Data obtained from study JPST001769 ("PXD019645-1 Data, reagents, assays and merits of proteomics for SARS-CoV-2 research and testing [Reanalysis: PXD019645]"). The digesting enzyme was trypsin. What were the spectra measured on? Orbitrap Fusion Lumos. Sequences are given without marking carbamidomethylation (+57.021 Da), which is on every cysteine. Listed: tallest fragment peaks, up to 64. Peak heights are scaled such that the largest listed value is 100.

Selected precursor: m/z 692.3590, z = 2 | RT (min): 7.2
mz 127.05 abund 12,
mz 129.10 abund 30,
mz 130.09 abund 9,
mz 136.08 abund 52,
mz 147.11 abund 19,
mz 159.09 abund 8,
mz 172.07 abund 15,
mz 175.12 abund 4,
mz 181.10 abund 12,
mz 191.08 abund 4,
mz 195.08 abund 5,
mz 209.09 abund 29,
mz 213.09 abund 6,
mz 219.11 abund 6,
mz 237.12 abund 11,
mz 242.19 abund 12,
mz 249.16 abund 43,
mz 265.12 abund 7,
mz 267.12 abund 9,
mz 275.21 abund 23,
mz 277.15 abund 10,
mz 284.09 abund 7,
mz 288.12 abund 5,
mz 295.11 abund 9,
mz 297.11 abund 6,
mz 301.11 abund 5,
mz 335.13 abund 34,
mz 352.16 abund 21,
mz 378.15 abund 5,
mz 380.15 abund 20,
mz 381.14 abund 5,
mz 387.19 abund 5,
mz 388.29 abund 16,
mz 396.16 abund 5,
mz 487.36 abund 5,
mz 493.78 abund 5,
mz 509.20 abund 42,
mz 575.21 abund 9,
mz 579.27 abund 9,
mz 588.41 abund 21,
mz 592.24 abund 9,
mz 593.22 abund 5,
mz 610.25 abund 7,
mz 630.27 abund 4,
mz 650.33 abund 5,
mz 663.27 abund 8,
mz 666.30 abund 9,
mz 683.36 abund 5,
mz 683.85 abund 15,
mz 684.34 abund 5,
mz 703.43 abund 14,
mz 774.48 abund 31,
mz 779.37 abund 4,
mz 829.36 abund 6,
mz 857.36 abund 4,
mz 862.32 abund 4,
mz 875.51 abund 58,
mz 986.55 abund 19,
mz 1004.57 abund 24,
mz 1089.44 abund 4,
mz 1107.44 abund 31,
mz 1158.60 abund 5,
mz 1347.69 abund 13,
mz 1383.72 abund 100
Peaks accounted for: precursor = 1383.72; y8 = 875.51; b5 = 509.20; y7 = 774.48; y1-H2O = 129.10; b2 = 209.09; y9 = 1004.57; y2 = 275.21; y5 = 588.41; a4 = 352.16; b4 = 380.15; y9-H2O = 986.55; y1 = 147.11; y3 = 388.29; precursor-NH3²⁺ = 683.85; internal GN = 172.07; y6 = 703.43; a2 = 181.10; internal LK = 242.19; y1-NH3 = 130.09; b6-H2O = 592.24; b7-H2O = 663.27; b6 = 610.25; b6-NH3 = 593.22; y4 = 487.36; internal ADTV = 387.19; y11-NH3 = 1158.60; y9-H2O²⁺ = 493.78; precursor-H2O²⁺ = 683.36; internal GNE = 301.11; internal TAD = 288.12; b2-H2O = 191.08
Best match: [-17.0265]-QPGNETADTVLKK
Conf.: firm, 99%
Could also be: none in contention
Modified residues: cyclisation to pyroglutamate on the N-terminus
Calculated mass: 1382.7042 Da
Precursor error: -0.5 ppm
Bond coverage: 10 of 12
Precursor neutral mass: 1382.703 Da
Order not shown by the fragments: Q1-P2, G3-N4